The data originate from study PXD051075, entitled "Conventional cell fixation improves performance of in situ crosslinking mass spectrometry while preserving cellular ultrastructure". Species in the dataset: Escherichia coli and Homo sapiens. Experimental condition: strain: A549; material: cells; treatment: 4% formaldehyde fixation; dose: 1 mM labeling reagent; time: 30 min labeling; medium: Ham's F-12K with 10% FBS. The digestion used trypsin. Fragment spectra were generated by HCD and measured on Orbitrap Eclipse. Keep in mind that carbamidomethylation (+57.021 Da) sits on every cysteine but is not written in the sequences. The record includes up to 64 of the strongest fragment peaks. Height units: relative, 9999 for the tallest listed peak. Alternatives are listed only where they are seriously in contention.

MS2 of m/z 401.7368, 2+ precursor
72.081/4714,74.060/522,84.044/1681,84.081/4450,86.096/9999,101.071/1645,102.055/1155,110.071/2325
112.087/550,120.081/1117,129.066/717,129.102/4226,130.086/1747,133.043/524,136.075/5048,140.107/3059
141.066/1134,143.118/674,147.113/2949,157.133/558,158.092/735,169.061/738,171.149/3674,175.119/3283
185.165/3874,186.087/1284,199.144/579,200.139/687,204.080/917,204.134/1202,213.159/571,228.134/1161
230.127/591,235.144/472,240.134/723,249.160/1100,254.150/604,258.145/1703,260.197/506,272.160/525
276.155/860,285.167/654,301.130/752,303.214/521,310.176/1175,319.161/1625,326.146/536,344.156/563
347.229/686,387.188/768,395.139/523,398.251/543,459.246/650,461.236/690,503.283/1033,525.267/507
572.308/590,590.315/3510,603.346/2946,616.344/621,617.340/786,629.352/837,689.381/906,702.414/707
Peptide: LVSK(prop)DGK (very likely)
Modified residues: propionylation on K4 | Chemical formula: C35H63N9O12 | Calculated mass: 801.4596 Da | Share of listed intensity explained: 44% | Cleavages seen: 6 of 6 | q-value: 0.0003 | Protein: Nucleolin (NCL, P19338) | Position in protein: 421-427 | Species: Homo sapiens | Neutral mass: 801.459 Da | Stretches of unproven order: none
Assignments:
- 147.11: y1 +K
- 204.13: y2 +G
- 319.16: y3 +D
- 503.28: y4 +K(prop)
- 590.32: y5 +S
- 689.38: y6 +V
- 213.16: b2 +LV
- 129.10: y1-H2O
- 130.09: y1-NH3
- 572.31: y5-H2O
- 185.17: a2
- 387.19: int(SK(prop)D)
- 72.08: imm. V
- 84.08: imm. K-NH3
- 86.10: imm. L/I